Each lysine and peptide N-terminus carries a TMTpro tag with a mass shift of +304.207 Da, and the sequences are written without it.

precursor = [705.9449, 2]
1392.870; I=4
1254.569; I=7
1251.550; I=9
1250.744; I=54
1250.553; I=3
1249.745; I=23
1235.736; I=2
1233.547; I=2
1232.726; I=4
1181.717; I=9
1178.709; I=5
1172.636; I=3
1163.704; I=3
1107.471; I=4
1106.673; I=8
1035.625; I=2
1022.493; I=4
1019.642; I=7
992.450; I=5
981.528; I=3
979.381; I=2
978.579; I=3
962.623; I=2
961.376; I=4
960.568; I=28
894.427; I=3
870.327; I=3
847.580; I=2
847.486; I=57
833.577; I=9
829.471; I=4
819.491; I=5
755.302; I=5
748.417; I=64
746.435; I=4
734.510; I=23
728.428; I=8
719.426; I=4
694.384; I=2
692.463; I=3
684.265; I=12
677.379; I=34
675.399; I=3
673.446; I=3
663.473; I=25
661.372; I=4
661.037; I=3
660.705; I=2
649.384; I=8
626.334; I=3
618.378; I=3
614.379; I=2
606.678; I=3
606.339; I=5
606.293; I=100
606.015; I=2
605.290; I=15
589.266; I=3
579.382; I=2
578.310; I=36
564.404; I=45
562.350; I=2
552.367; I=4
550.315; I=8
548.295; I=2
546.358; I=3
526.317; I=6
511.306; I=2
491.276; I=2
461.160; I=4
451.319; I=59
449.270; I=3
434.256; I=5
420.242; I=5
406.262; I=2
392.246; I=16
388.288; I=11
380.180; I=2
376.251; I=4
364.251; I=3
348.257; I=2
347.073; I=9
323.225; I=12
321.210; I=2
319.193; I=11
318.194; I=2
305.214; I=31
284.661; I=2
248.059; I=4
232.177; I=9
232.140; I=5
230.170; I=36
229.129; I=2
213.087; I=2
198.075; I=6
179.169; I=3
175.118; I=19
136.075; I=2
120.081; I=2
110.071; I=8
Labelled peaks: 748.417 = b5, 451.319 = y1, 847.486 = b6, 564.404 = y2, 578.310 = b3, 677.379 = b4, 305.214 = intact tag, 960.568 = b7, 663.473 = y3, 734.510 = y4, 392.246 = b1, 833.577 = y5, 550.315 = a3, 649.384 = a4, 1019.642 = y7, 819.491 = a6, 829.471 = b6-H2O, 449.270 = b2, 364.251 = a1, 962.623 = y6
Proposed peptides:
1. SGEVAVLK (prob. 0.99)
Molecular formula: C51[13C]14H113N11[15N]4O18
Share of listed intensity explained: 45%
Cleavages seen: 7 of 7
Species: Mus musculus
Residues whose order the peaks leave open: none

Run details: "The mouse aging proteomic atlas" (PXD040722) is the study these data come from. The biological source of the sample is Mus musculus. Proteins were subjected to digestion with trypsin. What were the spectra measured on? Orbitrap Fusion Lumos.